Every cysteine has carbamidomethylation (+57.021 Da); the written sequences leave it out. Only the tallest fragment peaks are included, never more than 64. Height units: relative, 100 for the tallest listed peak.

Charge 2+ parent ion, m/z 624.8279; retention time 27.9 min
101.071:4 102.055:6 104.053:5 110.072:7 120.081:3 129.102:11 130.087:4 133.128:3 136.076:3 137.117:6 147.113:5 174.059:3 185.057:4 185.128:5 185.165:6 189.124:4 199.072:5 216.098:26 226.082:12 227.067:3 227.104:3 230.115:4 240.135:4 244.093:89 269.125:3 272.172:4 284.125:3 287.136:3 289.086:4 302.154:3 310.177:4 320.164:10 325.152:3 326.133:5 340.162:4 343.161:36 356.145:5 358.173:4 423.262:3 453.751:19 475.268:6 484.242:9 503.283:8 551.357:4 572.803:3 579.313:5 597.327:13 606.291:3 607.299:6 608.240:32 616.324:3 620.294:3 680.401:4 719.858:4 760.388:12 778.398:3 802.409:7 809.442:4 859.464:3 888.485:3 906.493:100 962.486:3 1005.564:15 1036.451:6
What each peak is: y1+ (147.113), y2+ (310.177), y3+ (423.262), y4+ (551.357), y5+ (680.401), y6+ (809.442), y7+ (906.493), y7++ (453.751), y8+ (1005.564), y8++ (503.283), b2+ (244.093), b3+ (343.161), y1-H2O+ (129.102), y1-NH3+ (130.087), y7-H2O+ (888.485), b2-H2O+ (226.082), b2-NH3+ (227.067), b3-H2O+ (325.152), b3-NH3+ (326.133), a2+ (216.098), int PE (227.104), int PEE (356.145), int PEEK (484.242), int PEEKL (597.327), int PEEKLY (760.388), imm(E) (102.055), imm(Y) (136.076)
Likeliest peptide: NEVPEEKLYK 99%
Mods: none
Chemical formula: C56H89N13O19
Bonds covered: 8 of 9
Organism: Homo sapiens

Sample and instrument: The sample is from Homo sapiens. Conditions of this sample: extract: whole proteome; method: triplex SILAC (light/medium/heavy), basic reversed-phase fractionation, Q Exactive; silac mix: light DMSO, medium lenalidomide 1 uM, heavy lenalidomide 10 uM; fraction: 07. The proteins were cleaved with trypsin. Frag. method: HCD.